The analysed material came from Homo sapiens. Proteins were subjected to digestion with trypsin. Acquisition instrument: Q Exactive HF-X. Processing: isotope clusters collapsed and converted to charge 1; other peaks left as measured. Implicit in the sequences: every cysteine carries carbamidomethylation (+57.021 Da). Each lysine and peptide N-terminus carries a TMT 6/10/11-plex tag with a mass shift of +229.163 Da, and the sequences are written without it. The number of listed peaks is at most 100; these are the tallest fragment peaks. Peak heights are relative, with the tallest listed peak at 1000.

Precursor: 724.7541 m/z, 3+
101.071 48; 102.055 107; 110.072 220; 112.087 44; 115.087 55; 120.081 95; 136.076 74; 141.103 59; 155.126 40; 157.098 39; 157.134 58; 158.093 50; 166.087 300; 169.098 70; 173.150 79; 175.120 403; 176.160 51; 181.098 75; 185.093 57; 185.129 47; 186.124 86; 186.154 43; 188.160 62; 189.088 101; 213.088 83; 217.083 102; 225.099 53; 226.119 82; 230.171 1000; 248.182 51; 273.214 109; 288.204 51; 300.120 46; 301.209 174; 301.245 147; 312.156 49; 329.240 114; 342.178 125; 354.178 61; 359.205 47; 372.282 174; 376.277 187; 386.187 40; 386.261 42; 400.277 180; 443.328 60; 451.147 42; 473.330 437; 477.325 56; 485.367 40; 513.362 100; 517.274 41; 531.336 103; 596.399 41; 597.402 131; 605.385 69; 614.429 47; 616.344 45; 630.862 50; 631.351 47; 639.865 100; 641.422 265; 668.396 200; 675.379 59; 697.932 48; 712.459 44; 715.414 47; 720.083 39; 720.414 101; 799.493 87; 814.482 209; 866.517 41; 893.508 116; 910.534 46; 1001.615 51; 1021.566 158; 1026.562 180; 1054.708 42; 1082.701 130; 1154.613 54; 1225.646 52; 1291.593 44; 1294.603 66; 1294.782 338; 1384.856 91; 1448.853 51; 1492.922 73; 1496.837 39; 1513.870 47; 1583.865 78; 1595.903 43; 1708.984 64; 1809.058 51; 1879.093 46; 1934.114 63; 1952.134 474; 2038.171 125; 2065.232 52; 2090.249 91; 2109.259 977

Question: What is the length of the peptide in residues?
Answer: A total of 16 residues.

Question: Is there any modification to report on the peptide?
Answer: Yes, namely oxidation on M4.

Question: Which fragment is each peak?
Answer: y1 175.120, y3 359.205, y5 517.274, y6 616.344, y7 715.414, y8 814.482, y10 1026.562, b1 301.209, b2 400.277, b3 513.362, y1-NH3 158.093, y3-NH3 342.178, y13-CH4SO 1595.903, y14-CH4SO 1708.984, b4-CH4SO 596.399, b6-CH4SO 1082.701, b8-CH4SO 1294.782, b10-CH4SO 1492.922, a1 273.214, a2 372.282, a3 485.367, imm(E) 102.055, imm(R-NH3) 112.087, whole tag 230.171

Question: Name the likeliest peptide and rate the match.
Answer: AVLM(+15.99)EKPDVVVGTPSR
Confidence: firm

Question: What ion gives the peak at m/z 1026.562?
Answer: m/z: 1026.562 | Ion: y10 | Description: the last 10 residues (PDVVVGTPSR), charge 1+

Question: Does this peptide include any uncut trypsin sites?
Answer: No, none.

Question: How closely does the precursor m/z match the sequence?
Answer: Computed m/z 724.7536, giving +0.7 ppm error.

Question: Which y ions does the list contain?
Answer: y1, y3, y5, y6, y7, y8 and y10.